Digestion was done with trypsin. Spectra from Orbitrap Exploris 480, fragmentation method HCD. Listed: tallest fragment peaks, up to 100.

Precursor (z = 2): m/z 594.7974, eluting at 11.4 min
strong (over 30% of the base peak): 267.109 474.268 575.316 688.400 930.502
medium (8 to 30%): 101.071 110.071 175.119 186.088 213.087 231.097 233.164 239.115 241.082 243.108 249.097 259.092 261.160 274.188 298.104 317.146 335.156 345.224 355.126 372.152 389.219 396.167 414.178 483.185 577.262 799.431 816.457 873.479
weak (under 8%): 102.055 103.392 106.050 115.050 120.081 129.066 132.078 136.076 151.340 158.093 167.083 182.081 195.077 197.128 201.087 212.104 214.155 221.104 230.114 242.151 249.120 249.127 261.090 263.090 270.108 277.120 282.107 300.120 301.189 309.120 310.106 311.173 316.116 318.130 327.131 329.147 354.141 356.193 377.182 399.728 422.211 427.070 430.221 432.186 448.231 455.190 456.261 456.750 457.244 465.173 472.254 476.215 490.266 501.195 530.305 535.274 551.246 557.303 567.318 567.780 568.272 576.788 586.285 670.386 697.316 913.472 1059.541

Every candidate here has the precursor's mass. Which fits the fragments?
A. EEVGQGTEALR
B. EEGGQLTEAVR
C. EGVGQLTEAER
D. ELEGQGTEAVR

Best fit: B

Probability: 99%
Annotated peaks: 101.071 -> imm. Q | 102.055 -> a1 | 115.050 -> int. GG | 158.093 -> y1-NH3 | 175.119 -> y1 | 186.088 -> int. GQ | 201.087 -> int. EA | 214.155 -> int. QL-CO | 231.097 -> a2 | 241.082 -> b2-H2O | 242.151 -> int. QL | 243.108 -> int. GGQ | 259.092 -> b2 | 274.188 -> y2 | 298.104 -> b3-H2O | 316.116 -> b3 | 345.224 -> y3 | 355.126 -> b4-H2O | 356.193 -> int. GGQL | 372.152 -> int. EGGQ | 399.728 -> y7-H2O^2+ | 456.261 -> y4-H2O | 456.750 -> y9-H2O^2+ | 457.244 -> y4-NH3 | 474.268 -> y4 | 483.185 -> b5-H2O | 501.195 -> b5 | 557.303 -> y5-H2O | 575.316 -> y5 | 586.285 -> parent-NH3^2+ | 670.386 -> y6-H2O | 688.400 -> y6 | 697.316 -> b7-H2O | 799.431 -> y7-NH3 | 816.457 -> y7 | 873.479 -> y8 | 913.472 -> y9-NH3 | 930.502 -> y9 | 1059.541 -> y10